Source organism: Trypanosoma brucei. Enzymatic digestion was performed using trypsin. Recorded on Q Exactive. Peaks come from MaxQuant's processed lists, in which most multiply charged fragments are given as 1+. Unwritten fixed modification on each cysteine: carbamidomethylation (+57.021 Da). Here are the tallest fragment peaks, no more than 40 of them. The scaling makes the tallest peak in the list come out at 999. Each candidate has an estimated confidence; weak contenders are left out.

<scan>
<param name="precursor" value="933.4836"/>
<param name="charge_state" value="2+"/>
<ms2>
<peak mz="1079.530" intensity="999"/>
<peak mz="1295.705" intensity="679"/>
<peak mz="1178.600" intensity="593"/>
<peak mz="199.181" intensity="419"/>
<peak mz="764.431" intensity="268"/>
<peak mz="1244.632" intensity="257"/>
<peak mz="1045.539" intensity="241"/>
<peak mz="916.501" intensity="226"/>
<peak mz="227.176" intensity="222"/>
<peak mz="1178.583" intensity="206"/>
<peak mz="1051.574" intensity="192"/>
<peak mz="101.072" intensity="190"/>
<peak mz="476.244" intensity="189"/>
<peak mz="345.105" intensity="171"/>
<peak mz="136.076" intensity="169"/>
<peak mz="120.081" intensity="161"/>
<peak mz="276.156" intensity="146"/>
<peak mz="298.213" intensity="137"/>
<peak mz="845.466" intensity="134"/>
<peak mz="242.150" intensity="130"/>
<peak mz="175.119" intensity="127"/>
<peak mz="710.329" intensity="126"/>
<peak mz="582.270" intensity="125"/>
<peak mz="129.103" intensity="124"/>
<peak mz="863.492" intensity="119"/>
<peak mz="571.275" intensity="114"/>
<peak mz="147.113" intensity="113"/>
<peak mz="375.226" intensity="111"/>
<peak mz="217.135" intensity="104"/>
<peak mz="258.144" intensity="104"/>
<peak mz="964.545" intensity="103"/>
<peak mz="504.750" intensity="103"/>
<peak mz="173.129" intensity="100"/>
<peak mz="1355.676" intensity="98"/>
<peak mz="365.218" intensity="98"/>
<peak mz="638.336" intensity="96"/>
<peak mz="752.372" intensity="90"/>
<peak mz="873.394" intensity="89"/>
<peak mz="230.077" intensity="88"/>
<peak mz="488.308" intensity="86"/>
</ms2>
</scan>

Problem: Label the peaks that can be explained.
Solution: y_12+ 1295.705 | a_2+ 199.181 | y_7+ 764.431 | b_2+ 227.176 | y_10+ 1051.574 | imm(Q) 101.072 | y_4-NH3+ 476.244 | int. NDD 345.105 | imm(F) 120.081 | y_1-H2O+ 129.103 | y_8+ 863.492 | b_5+ 571.275 | y_1+ 147.113 | int. TVG 258.144 | y_9+ 964.545 | b_13-H2O+ 1355.676 | y_3+ 365.218

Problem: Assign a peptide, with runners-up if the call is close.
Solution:
#1 LLNDDPFSTVGTLQFAK, very high

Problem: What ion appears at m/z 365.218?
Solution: The signal at m/z 365.218 corresponds to y_3+, namely the last 3 residues (FAK), charge 1+.